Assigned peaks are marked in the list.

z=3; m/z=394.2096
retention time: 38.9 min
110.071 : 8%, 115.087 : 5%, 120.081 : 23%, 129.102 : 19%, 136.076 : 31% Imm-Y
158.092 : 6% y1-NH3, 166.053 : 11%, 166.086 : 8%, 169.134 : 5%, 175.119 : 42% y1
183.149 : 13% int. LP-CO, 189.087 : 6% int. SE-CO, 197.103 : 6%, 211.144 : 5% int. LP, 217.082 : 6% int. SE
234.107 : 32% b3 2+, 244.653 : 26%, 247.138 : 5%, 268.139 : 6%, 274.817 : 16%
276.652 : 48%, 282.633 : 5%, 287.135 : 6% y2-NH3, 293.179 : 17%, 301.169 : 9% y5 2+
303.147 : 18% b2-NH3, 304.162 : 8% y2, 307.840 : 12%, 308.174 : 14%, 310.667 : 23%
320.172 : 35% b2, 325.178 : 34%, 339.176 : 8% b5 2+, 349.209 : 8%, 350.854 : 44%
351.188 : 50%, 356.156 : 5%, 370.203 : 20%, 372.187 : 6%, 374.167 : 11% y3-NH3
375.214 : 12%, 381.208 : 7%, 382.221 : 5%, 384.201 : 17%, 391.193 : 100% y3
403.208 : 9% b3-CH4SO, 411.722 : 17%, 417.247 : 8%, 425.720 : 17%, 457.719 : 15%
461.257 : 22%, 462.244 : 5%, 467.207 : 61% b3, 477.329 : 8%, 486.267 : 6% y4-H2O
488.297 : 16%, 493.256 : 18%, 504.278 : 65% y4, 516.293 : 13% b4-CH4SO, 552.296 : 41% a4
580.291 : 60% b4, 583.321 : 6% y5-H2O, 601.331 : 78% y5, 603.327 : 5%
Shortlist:
#1 YRM[+15.9949]LPLSER, 99%
Modified residues: oxidation on M3
Chemical formula: C51H85N15O15S
Calculated mass: 1179.6070 Da
Mass error: -0.0 ppm
Cleavages seen: 7 of 8
Organism: Homo sapiens
Observed mass: 1179.607 Da
Residues whose order the peaks leave open: Y1-R2

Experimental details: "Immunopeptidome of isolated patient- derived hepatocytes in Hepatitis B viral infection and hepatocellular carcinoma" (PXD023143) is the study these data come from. Origin (species): Homo sapiens. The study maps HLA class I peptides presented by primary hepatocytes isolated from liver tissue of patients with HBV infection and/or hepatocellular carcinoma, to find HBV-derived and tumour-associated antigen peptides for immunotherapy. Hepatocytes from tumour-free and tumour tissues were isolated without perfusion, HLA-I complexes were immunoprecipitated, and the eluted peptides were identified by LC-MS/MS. The sample: extract: HLA-I bound peptides (immunoprecipitation). The peptides under study were measured in the absence of a protease digestion step. Setup: Orbitrap Fusion Lumos, HCD.